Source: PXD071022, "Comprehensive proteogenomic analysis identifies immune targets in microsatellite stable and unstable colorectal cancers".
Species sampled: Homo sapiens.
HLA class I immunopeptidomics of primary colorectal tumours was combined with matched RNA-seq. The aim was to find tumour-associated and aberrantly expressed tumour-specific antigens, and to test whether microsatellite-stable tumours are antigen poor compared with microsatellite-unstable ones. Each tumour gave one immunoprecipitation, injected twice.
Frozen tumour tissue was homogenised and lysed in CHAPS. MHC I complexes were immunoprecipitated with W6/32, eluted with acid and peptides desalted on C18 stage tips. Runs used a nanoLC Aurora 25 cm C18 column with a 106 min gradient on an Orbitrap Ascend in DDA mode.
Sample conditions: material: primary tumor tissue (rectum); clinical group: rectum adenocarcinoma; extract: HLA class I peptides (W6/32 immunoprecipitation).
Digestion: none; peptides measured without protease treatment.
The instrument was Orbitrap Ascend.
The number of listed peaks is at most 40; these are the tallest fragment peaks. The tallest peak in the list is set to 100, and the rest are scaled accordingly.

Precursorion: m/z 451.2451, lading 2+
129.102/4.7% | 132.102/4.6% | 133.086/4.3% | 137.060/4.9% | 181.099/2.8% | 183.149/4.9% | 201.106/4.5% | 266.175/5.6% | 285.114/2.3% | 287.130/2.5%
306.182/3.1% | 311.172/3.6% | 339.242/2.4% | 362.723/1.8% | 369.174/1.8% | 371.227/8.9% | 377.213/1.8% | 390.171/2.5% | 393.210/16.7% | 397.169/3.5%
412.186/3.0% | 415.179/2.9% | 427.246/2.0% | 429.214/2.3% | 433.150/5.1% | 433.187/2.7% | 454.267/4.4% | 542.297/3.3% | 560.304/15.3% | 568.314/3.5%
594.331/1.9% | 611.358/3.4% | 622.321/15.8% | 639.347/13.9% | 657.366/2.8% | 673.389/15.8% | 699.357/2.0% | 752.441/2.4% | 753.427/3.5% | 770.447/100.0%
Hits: {"MPIKDNAL": "99%"}
Molecular formula: C39H68N10O12S
Precursor mass error: +1.9 ppm
Matched intensity: 58%
Bond coverage: 5 of 7
Taxon: Homo sapiens
Ions assigned: 132.102 y1, 201.106 a2, 339.242 internal-PIK, 377.213 y7-NH3(2+), 415.179 y4-NH3, 454.267 internal-PIKD, 542.297 y5-H2O, 560.304 y5, 639.347 internal-PIKDNA, 673.389 y6, 699.357 b6, 770.447 y7